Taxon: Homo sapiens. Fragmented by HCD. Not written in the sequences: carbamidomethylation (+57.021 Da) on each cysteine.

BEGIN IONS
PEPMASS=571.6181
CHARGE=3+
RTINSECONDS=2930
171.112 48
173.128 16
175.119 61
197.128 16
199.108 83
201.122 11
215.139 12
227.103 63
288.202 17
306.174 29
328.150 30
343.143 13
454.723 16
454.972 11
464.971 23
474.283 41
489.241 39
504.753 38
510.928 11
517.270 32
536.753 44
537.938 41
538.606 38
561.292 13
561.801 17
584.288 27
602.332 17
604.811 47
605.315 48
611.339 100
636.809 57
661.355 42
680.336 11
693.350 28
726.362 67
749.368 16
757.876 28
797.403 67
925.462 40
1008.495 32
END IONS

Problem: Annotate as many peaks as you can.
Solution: a(2) at 171.112 | internal-LS-28 at 173.128 | y(1) at 175.119 | b(2) at 199.108 | internal-LS at 201.122 | internal-PE at 227.103 | y(2) at 288.202 | y(4)^2 at 306.174 | b(3) at 328.150 | y(7)-17^2 at 454.723 | y(3) at 474.283 | y(8)-64^2 at 504.753 | y(8)^2 at 536.753 | y(13)^3 at 537.938 | y(9)-18^2 at 584.288 | y(10)-64^2 at 604.811 | y(10)-64^2 iso1 at 605.315 | y(4) at 611.339 | y(10)^2 at 636.809 | y(11)-64^2 at 661.355 | y(11)^2 at 693.350 | y(5) at 726.362 | y(12)-17^2 at 749.368 | y(12)^2 at 757.876 | y(6) at 797.403 | y(7) at 925.462 | y(8)-64 at 1008.495

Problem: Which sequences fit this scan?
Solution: TPELSLM[Oxidation]QADHWLR
Confidence in the match: 99%
Competing matches: none close